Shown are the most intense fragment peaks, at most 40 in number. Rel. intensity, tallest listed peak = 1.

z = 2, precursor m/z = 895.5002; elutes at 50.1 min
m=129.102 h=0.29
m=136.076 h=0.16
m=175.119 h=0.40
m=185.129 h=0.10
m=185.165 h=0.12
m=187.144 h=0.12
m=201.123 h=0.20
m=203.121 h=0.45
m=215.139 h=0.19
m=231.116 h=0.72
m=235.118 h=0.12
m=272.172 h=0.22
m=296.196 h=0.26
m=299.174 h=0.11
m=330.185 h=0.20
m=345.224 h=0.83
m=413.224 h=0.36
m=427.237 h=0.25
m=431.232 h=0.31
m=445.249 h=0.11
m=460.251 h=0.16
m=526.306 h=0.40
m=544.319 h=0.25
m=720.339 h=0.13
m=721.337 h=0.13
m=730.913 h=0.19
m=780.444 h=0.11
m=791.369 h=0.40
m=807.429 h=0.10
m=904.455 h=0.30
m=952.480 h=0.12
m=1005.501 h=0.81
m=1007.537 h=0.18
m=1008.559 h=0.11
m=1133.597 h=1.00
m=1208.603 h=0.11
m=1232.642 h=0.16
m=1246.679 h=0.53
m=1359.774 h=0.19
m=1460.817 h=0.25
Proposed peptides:
1. MVVTLIKTIAMEDGLR [99%]
PTMs: none | Elemental formula: C78H140N20O23S2 | Calculated monoisotopic mass: 1788.9842 Da | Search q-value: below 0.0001 | Neutral mass: 1788.986 Da | Residues whose order the peaks leave open: M1-V2, M11-E12, G14-L15
Peak labels:
m=129.102 h=0.29 (?)
m=136.076 h=0.16 (?)
m=175.119 h=0.40 (y(1))
m=185.129 h=0.10 (internal-IA)
m=185.165 h=0.12 (?)
m=187.144 h=0.12 (internal-TL-CO)
m=201.123 h=0.20 (internal-VT)
m=203.121 h=0.45 (a(2))
m=215.139 h=0.19 (internal-TL)
m=231.116 h=0.72 (b(2))
m=235.118 h=0.12 (?)
m=272.172 h=0.22 (?)
m=296.196 h=0.26 (?)
m=299.174 h=0.11 (?)
m=330.185 h=0.20 (b(3))
m=345.224 h=0.83 (y(3))
m=413.224 h=0.36 (b(4)-H2O)
m=427.237 h=0.25 (?)
m=431.232 h=0.31 (b(4))
m=445.249 h=0.11 (?)
m=460.251 h=0.16 (y(4))
m=526.306 h=0.40 (b(5)-H2O)
m=544.319 h=0.25 (b(5))
m=720.339 h=0.13 (y(6))
m=721.337 h=0.13 (?)
m=730.913 h=0.19 (y(13)^2)
m=780.444 h=0.11 (y(14)^2)
m=791.369 h=0.40 (y(7))
m=807.429 h=0.10 (?)
m=904.455 h=0.30 (y(8))
m=952.480 h=0.12 (?)
m=1005.501 h=0.81 (y(9))
m=1007.537 h=0.18 (?)
m=1008.559 h=0.11 (?)
m=1133.597 h=1.00 (y(10))
m=1208.603 h=0.11 (?)
m=1232.642 h=0.16 (?)
m=1246.679 h=0.53 (y(11))
m=1359.774 h=0.19 (y(12))
m=1460.817 h=0.25 (y(13))

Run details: Protease: trypsin. Recorded on Q Exactive.